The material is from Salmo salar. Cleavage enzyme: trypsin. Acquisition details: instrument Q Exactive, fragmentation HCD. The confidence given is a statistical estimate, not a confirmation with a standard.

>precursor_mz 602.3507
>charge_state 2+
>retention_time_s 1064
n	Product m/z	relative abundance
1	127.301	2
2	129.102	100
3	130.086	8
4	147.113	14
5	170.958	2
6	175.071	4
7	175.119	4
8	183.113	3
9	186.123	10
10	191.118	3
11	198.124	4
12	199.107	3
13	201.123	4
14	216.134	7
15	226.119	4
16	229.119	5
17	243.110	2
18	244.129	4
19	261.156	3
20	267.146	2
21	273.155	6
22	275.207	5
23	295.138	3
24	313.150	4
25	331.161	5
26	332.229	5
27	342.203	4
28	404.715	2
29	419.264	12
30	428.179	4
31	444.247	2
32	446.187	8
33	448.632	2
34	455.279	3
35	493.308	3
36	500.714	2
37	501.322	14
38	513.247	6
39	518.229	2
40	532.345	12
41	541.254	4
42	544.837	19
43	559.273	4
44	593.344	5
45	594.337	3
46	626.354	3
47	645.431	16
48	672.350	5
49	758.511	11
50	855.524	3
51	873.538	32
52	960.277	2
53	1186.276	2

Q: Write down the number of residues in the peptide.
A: Residue count: 11.

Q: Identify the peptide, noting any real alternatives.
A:
  DSKDLLLSGKK (confidence 0.99)

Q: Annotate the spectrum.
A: [(129.102, "y1-H2O"), (130.086, "y1-NH3"), (147.113, "y1"), (175.071, "a2"), (183.113, "internal LS-H2O"), (186.123, "internal GK"), (198.124, "internal SK-H2O"), (201.123, "internal LS"), (216.134, "internal SK"), (229.119, "internal DL"), (244.129, "internal KD"), (273.155, "internal SGK"), (275.207, "y2"), (313.150, "b3-H2O"), (331.161, "b3"), (332.229, "y3"), (342.203, "internal DLL"), (419.264, "y4"), (428.179, "b4-H2O"), (444.247, "internal SKDL"), (446.187, "b4"), (501.322, "y9^2+"), (532.345, "y5"), (541.254, "b5-H2O"), (544.837, "y10^2+"), (559.273, "b5"), (593.344, "p-H2O^2+"), (645.431, "y6"), (672.350, "b6"), (758.511, "y7"), (855.524, "y8-H2O"), (873.538, "y8")]